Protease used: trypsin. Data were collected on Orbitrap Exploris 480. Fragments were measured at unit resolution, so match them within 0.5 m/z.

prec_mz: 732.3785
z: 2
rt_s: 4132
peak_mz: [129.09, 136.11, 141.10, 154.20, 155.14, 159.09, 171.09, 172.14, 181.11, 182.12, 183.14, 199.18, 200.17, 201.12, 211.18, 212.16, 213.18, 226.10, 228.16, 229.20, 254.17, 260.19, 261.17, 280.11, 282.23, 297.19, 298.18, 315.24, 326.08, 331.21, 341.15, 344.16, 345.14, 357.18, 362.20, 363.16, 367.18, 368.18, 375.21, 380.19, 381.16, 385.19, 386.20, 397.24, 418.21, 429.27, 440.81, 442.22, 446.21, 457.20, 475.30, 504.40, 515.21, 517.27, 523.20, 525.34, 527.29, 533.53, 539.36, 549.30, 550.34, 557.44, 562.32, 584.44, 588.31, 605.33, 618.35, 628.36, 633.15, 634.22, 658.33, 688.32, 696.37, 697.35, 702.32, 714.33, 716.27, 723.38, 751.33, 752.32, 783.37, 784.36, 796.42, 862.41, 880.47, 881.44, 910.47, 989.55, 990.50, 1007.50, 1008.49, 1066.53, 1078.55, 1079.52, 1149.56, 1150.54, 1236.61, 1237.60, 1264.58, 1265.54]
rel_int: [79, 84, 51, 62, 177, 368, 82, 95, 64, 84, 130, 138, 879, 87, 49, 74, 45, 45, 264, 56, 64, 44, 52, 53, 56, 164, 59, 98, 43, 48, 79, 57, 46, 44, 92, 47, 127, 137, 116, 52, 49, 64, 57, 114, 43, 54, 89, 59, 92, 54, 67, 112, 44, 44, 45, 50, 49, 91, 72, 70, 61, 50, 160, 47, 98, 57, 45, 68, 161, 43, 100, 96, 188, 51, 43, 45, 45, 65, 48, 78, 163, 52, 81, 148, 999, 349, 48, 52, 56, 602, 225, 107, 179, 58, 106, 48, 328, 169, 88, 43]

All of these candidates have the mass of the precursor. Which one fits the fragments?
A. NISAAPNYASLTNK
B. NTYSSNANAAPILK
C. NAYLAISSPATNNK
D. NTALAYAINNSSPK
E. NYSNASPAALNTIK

(A)
In terms of matched b and y ions, the counts are 19 for A, 1 for B, 3 for C, 4 for D and 5 for E.

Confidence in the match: 99%
Marked peaks: 200.17 = a2, 1007.50 = y9, 1236.61 = y12, 228.16 = b2, 1008.49 = y9 13C, 1078.55 = y10, 1237.60 = y12 13C, 297.19 = b3-H2O, 562.32 = y5, 368.18 = b4-H2O, 504.40 = y9++, 1149.56 = y11, 315.24 = b3, 362.20 = y3, 136.11 = Imm-Y, 796.42 = y7, 129.09 = y1-H2O, 475.30 = y4, 723.38 = parent-H2O++, 1079.52 = y10 13C, 344.16 = y3-H2O, 386.20 = b4, 990.50 = y9-NH3, 457.20 = b5, 429.27 = a5, 261.17 = y2, 211.18 = b2-NH3, 910.47 = y8, 1150.54 = y11 13C